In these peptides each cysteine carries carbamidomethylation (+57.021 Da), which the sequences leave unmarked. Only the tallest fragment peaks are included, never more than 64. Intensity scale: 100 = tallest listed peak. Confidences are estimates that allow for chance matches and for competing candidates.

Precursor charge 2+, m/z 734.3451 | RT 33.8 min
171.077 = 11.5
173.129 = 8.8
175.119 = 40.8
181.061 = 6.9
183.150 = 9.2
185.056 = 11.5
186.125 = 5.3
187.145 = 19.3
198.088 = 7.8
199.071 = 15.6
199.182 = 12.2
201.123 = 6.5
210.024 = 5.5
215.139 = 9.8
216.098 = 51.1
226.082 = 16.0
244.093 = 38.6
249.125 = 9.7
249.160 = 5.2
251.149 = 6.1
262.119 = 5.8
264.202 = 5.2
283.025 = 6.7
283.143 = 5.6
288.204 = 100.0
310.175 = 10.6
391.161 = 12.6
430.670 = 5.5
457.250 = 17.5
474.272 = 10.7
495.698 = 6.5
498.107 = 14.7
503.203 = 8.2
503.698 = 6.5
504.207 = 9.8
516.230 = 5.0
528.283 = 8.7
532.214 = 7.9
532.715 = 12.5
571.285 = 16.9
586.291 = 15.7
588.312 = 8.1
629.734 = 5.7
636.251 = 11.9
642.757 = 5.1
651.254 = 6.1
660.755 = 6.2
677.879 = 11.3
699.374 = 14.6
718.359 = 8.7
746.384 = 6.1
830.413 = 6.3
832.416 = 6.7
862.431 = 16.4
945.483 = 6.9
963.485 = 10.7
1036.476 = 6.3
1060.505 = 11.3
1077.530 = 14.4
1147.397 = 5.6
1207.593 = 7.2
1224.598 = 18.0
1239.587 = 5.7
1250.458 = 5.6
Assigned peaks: 310.175 y2; 457.250 y3; 586.291 y4; 699.374 y5; 862.431 y6; 963.485 y7; 1077.530 y8; 1224.598 y9; 244.093 b2; 391.161 b3; 945.483 y7-H2O; 1060.505 y8-NH3; 226.082 b2-H2O; 216.098 a2
Top candidate: NEFNTYLEFYK - 99%
Modified residues: none; Precursor error: +2.6 ppm; Matched intensity: 32%; Bond coverage: 8 of 10; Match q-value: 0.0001; Precursor neutral mass: 1466.676 Da

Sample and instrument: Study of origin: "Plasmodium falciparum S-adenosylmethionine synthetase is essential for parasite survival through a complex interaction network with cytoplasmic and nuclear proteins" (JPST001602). The sample: organism: Plasmodium falciparum; strain: NF54; extract: streptavidin pull-down of biotinylated proteins; method: nanoLC-MS/MS Orbitrap Exploris 480 DDA positive mode. Peptides were generated by digestion with trypsin. Precursor fragmentation: HCD.